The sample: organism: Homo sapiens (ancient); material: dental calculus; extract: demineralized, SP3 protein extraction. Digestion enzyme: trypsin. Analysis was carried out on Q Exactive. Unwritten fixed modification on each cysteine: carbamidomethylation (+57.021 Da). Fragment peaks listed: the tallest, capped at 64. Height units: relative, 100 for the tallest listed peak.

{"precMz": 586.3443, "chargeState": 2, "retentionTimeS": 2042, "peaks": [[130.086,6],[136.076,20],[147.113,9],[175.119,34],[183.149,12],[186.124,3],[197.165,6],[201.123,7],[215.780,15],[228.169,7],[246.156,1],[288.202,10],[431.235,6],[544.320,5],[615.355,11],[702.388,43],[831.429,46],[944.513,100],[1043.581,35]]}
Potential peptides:
1. KVLESAIANAR	0.99
Mods: none
Formula: C50H90N16O16
Calculated monoisotopic mass: 1170.6721 Da
Share of listed intensity explained: 77%
Bond coverage: 9 of 10
Residues the ladder does not order: A8-N9
Peak identities:
175.12,y1
228.17,b2
246.16,y2
431.24,y4
544.32,y5
615.36,y6
702.39,y7
831.43,y8
944.51,y9
1043.58,y10